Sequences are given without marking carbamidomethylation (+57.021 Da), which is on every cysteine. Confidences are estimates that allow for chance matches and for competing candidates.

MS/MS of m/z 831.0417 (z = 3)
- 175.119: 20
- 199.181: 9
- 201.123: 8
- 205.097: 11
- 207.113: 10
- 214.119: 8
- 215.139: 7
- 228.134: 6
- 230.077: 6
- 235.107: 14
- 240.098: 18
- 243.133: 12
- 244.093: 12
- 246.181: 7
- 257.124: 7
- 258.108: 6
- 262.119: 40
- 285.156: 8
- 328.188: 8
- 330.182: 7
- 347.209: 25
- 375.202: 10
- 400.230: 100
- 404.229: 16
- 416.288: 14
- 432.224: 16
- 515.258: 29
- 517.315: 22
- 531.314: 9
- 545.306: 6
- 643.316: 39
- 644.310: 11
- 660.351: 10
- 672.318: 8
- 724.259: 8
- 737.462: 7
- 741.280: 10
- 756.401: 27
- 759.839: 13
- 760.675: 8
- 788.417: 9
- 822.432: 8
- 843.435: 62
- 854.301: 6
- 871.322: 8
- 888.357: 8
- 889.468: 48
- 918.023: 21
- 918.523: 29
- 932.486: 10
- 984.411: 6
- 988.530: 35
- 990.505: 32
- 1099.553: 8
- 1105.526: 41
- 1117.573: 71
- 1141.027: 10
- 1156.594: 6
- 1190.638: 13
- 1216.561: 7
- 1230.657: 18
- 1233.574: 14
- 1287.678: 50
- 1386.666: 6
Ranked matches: {"YANDNYFLEQQDFSLQDPQR": "99%"}
Bond coverage: 12 of 19
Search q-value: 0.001
Observed mass: 2490.103 Da
Annotated peaks:
175.119,y1
207.113,a2
235.107,b2
400.230,y3
515.258,y4
643.316,y5
672.318,y11-H2O^2+
724.259,b6-NH3
741.280,b6
756.401,y6
843.435,y7
871.322,b7-NH3
888.357,b7
984.411,b8-NH3
990.505,y8
1105.526,y9
1216.561,y10-NH3
1233.574,y10

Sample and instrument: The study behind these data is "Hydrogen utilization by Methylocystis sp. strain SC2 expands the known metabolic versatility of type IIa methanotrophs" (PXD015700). The sample was taken from Methylocystis hydrogenophila. Recorded for this sample: strain: SC2; material: cells. The proteins had been digested by trypsin. The mass spectrometer was Q Exactive.